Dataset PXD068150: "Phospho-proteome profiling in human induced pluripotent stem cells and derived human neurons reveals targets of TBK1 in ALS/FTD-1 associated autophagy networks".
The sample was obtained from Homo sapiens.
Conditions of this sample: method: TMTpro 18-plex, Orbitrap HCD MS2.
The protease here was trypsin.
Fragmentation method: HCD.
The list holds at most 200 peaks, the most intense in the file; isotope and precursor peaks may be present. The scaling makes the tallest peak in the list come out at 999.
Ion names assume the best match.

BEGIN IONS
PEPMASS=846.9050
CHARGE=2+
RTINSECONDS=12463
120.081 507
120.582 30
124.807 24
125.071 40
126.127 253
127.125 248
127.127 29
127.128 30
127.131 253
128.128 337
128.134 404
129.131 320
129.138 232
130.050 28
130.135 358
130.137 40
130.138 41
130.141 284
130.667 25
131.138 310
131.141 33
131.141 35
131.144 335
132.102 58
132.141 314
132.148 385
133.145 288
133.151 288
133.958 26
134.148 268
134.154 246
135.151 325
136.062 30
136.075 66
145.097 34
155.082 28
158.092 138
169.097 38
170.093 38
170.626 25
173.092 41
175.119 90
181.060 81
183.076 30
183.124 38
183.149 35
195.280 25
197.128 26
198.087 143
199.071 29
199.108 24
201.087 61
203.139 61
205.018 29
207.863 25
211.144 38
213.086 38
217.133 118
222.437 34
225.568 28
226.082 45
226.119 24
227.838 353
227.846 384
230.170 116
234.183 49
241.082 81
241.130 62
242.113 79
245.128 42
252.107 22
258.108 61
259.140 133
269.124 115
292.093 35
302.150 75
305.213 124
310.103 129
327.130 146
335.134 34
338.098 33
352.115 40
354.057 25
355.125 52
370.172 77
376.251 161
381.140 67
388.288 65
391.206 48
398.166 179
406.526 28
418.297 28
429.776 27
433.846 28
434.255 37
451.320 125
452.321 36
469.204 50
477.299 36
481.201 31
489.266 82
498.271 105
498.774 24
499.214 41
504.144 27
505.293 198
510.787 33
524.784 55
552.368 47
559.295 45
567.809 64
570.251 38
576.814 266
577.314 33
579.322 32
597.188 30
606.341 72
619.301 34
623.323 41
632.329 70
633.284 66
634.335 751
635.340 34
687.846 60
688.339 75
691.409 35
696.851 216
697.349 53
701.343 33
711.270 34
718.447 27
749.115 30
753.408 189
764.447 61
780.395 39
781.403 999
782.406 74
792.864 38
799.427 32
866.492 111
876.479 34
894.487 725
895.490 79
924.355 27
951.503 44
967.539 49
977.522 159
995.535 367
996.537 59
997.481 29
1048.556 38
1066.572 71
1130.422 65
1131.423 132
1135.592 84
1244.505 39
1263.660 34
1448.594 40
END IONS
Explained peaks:
* 203.139 = y2
* 376.251 = b1
* 505.293 = b2
* 634.335 = b3
* 781.403 = b4
* 894.487 = b5
* 995.535 = b6
* 1066.572 = b7
* 701.343 = y7-H3PO4
* 876.479 = b5-H2O
* 977.522 = b6-H2O
* 1048.556 = b7-H2O
* 1135.592 = b8-H3PO4
* 1263.660 = b9-H3PO4
* 477.299 = a2
* 606.341 = a3
* 753.408 = a4
* 866.492 = a5
* 967.539 = a6
* 145.097 = internal TA-CO
* 155.082 = internal TA-H2O
* 173.092 = internal TA
* 183.076 = internal EA-H2O
* 201.087 = internal EA
* 258.108 = internal QE
* 120.081 = immonium F
* 305.213 = whole tag
* 126.127 = tag reporter
* 127.125 = tag reporter
* 127.127 = tag reporter
* 127.128 = tag reporter
* 127.131 = tag reporter
* 128.128 = tag reporter
* 128.134 = tag reporter
* 129.131 = tag reporter
* 129.138 = tag reporter
* 130.135 = tag reporter
* 130.137 = tag reporter
* 130.138 = tag reporter
* 130.141 = tag reporter
* 131.138 = tag reporter
* 131.141 = tag reporter
* 131.141 = tag reporter
* 131.144 = tag reporter
* 132.141 = tag reporter
* 132.148 = tag reporter
* 133.145 = tag reporter
* 133.151 = tag reporter
* 134.148 = tag reporter
* 134.154 = tag reporter
* 135.151 = tag reporter
* 635.340 = b3 iso1
* 782.406 = b4 iso1
* 895.490 = b5 iso1
* 996.537 = b6 iso1
Assignment: [TMTpro]-AEEFLTAS[Phospho]QEAL
Reliability: 0.99
Elemental formula: C65[13C]7H115N14[15N]2O28P
Explained intensity: 63%
Cleavages seen: 8 of 11
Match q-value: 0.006
Protein: Serine/threonine-protein phosphatase 2A 56 kDa regulatory subunit delta isoform (PPP2R5D, Q14738)
Position in protein: 591-602
Species: Homo sapiens
Precursor neutral mass: 1691.795 Da